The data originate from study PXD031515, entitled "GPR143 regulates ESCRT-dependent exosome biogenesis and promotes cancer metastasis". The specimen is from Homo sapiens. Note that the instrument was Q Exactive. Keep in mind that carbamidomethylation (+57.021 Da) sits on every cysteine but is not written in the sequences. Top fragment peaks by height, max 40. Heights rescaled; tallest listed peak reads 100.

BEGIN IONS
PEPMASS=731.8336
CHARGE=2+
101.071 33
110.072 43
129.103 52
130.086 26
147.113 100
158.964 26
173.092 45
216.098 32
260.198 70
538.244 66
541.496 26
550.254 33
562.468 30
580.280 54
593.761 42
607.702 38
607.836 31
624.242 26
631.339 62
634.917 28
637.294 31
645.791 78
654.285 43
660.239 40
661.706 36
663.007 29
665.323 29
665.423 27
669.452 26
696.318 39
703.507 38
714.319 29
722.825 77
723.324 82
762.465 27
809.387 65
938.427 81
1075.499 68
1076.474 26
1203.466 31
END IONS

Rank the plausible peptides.
ATSQHECSSSQLK, almost certain

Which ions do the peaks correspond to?
* 101.071 = imm Q
* 110.072 = imm H
* 129.103 = y1-18
* 130.086 = y1-17
* 147.113 = y1
* 173.092 = b2
* 216.098 = internal SQ
* 260.198 = y2
* 538.244 = y9^2
* 593.761 = y10-17^2
* 631.339 = y6-18
* 645.791 = y11^2
* 654.285 = b6
* 696.318 = y12^2
* 722.825 = precursor-18^2
* 723.324 = precursor-17^2
* 809.387 = y7
* 938.427 = y8
* 1075.499 = y9
* 1203.466 = b11

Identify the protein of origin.
Serine/threonine-protein kinase ATR (ATR, Q13535), residues 747 to 759.

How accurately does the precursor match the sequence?
Calc. m/z 731.8332, error +0.6 ppm.